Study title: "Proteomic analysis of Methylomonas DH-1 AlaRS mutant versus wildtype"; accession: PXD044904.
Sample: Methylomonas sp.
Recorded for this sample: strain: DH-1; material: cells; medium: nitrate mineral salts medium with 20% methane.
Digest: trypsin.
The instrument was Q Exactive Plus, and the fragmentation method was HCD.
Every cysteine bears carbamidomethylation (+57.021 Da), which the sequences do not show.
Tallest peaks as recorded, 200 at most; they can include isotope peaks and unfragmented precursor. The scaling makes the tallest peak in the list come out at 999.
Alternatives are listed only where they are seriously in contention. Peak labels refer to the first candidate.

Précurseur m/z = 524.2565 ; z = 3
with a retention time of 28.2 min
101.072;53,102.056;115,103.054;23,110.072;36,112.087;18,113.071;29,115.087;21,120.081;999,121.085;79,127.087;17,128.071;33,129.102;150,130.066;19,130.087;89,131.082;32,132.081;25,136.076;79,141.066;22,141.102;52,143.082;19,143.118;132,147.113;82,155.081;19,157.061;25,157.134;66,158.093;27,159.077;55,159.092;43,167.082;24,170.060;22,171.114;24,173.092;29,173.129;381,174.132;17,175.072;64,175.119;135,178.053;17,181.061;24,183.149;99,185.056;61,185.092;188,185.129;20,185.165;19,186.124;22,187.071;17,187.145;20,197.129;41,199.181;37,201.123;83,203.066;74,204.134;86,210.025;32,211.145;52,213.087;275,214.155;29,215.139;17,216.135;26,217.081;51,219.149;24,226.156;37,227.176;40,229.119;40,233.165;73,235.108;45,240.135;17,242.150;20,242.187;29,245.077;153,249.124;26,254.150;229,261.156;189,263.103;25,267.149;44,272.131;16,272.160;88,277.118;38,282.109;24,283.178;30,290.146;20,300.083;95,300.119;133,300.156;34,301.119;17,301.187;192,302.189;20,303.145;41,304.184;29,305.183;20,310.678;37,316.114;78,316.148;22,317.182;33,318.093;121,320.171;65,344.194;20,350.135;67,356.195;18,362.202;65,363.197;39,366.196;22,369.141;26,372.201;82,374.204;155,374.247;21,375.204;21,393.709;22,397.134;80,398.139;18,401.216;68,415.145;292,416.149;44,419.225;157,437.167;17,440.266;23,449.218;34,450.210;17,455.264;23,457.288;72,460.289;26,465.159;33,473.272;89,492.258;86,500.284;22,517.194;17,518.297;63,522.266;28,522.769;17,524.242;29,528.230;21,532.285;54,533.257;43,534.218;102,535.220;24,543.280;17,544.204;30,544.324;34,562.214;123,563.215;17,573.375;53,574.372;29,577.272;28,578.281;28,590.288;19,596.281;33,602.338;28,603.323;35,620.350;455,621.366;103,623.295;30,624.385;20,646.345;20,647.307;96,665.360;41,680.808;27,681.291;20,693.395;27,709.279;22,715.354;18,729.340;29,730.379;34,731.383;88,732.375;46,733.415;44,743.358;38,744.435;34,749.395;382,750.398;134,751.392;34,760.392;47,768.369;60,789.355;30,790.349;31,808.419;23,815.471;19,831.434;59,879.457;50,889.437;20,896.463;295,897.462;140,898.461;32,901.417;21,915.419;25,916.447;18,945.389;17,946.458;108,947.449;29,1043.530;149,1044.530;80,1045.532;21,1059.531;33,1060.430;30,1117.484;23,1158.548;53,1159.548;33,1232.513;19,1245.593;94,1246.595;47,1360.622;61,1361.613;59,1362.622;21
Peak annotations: y1 147.113, y2 204.134, y3 301.187, y4 457.288, y5 620.350, y5++ 310.678, y6 749.395, y7 896.463, y8 1043.530, y8++ 522.266, y9 1158.548, y10 1245.593, y10++ 623.295, y11 1360.622, y11++ 680.808, y12++ 729.340, b2 211.145, b5 528.230, y1-H2O 129.102, y1-NH3 130.087, y2-H2O 186.124, y3-H2O 283.178, y4-NH3 440.266, y5-NH3 603.323, y6-H2O 731.383, y6-NH3 732.375, y6-H2O++ 366.196, a2 183.149, internal PDS-H2O 282.109, internal DSD-H2O 300.083, internal PDS 300.119, internal DSD 318.093, internal SDF 350.135, internal PDSD 415.145, internal DSDF 465.159, internal PDSDF 562.214, internal FEYR 596.281, internal PDSDFF 709.279, imm(E) 102.056, imm(R-NH3) 112.087, imm(F) 120.081, imm(Y) 136.076, imm(F) M+1 121.085, internal PDS M+1 301.119, y3 M+1 302.189, internal PDSD M+1 416.149, y8++ M+1 522.769, internal PDSDF M+1 563.215, y6 M+1 750.398, y7 M+1 897.462, y7 M+2 898.461, y8 M+1 1044.530, y8 M+2 1045.532, y9 M+1 1159.548, y10 M+1 1246.595
Candidate: IPDSDFFEYRPGK - high, 99%
Elemental formula: C73H103N17O22
Monoisotopic mass: 1569.7464 Da
Precursor mass error: +0.8 ppm
Share of listed intensity explained: 45%
Cleavages seen: 12 of 12
From protein: 1,4-alpha-glucan branching enzyme GlgB (glgB, A0AA91DFP3)
Neutral mass: 1569.748 Da